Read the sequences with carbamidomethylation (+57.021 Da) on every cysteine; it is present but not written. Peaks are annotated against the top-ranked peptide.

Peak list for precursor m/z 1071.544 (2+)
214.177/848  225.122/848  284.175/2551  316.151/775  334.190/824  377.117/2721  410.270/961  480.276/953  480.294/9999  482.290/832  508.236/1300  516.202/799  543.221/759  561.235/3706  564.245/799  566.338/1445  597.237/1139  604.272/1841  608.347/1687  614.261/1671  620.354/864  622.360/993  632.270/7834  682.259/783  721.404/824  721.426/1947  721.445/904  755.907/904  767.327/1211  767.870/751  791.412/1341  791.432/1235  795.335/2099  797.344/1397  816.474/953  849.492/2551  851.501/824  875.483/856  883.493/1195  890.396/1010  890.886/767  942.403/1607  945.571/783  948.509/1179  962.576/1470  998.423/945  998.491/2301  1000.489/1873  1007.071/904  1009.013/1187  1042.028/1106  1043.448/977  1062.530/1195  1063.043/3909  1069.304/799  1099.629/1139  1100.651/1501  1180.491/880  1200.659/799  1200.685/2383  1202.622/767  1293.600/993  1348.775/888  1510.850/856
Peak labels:
y_2 +HK: 284.175
y_4 +PV: 480.294
y_5 +Q: 608.347
y_6 +L: 721.445
y_7 +Q: 849.492
y_8 +I: 962.576
y_9 +H: 1099.629
y_10 +T: 1200.685
y_12++ +YF: 755.907
y_13++ +A: 791.432
y_15++ +LA: 883.493
b_3 +SCE: 377.117
b_5 +LA: 561.235
b_6 +A: 632.270
b_7 +Y: 795.335
b_8 +F: 942.403
b_9 +T: 1043.448
b_10 +H: 1180.491
b_11 +I: 1293.600
b_13++ +QL: 767.870
b_17++: 998.491
b_5-H2O: 543.221
b_6-H2O: 614.261
a_6: 604.272
precursor-H2O++: 1062.530
precursor-NH3++: 1063.043
int PVH: 334.190
Leading candidate: SCELAAYFTHIQLQPVHK (0.65); SCELAAYFTHLQLQPVHK (0.35)
Measured neutral mass: 2141.073 Da

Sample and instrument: Organism(s): Adineta vaga. The proteins were cleaved with trypsin. Note that the instrument was timsTOF Pro.